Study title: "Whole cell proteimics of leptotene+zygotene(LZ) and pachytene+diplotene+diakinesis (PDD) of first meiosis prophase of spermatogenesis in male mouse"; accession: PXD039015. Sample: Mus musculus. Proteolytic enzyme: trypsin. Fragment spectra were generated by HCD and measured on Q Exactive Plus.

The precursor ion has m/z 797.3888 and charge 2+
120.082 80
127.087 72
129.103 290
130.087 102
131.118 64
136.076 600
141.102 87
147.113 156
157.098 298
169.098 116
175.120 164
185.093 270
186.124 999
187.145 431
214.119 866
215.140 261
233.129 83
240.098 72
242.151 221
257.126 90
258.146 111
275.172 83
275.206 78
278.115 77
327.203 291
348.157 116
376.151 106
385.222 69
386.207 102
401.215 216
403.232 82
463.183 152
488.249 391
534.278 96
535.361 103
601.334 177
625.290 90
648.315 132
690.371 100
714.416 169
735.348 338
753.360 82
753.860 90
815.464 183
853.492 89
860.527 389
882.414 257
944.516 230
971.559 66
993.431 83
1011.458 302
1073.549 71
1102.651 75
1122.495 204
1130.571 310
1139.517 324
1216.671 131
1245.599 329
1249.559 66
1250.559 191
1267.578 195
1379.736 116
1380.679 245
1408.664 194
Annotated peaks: 147.11 = y1+ +K | 275.17 = y2+ +Q | 403.23 = y3+ +Q | 648.32 = y5+ +NM | 735.35 = y6+ +S | 882.41 = y7+ +F | 1011.46 = y8+ +E | 1139.52 = y9+ +Q | 1267.58 = y10+ +Q | 214.12 = b2+ +NV | 327.20 = b3+ +L | 129.10 = y1-H2O+ | 130.09 = y1-NH3+ | 258.15 = y2-NH3+ | 385.22 = y3-H2O+ | 386.21 = y3-NH3+ | 1122.50 = y9-NH3+ | 1249.56 = y10-H2O+ | 1250.56 = y10-NH3+ | 625.29 = y10-H2O++ | 186.12 = a2+ | 242.15 = LQ internal | 257.13 = QQ internal | 120.08 = immonium F
ID: NVLQQEFSNMQQK - confident
Modifications: none; Share of listed intensity explained: 45%; Backbone bonds with an ion: 10 of 12; Protein match: Predicted gene, 61610 (Gm61610, A0ABA7IXF1); Protein positions: 145-157; Order not shown by the fragments: N1-V2, N9-M10